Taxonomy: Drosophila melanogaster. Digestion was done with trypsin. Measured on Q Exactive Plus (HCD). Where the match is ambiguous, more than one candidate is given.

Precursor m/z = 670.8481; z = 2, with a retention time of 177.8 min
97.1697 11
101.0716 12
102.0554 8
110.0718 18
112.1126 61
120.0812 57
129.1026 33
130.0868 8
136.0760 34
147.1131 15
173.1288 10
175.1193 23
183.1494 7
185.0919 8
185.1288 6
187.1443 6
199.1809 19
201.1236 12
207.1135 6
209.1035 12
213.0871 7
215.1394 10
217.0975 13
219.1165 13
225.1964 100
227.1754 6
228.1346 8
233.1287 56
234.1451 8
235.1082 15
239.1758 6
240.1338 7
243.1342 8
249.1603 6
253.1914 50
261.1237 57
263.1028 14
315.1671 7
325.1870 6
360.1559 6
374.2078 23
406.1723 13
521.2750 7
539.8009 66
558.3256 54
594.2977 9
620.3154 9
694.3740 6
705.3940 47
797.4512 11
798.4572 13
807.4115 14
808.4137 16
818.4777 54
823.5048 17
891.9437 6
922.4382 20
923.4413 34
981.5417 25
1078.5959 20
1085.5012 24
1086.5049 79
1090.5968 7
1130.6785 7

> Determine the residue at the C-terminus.
Residue: lysine (K).

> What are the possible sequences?
FDPYLFPNLSK
Estimated confidence: confident, 99%

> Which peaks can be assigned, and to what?
- 120.0812: Imm-F
- 129.1026: y1-H2O
- 130.0868: y1-NH3
- 136.0760: Imm-Y
- 147.1131: y1
- 234.1451: y2
- 235.1082: a2
- 263.1028: b2
- 315.1671: internal NLS
- 325.1870: internal PNL
- 360.1559: b3
- 374.2078: internal PYL
- 521.2750: internal PYLF
- 539.8009: y9++
- 558.3256: y5
- 705.3940: y6
- 818.4777: y7
- 981.5417: y8
- 1078.5959: y9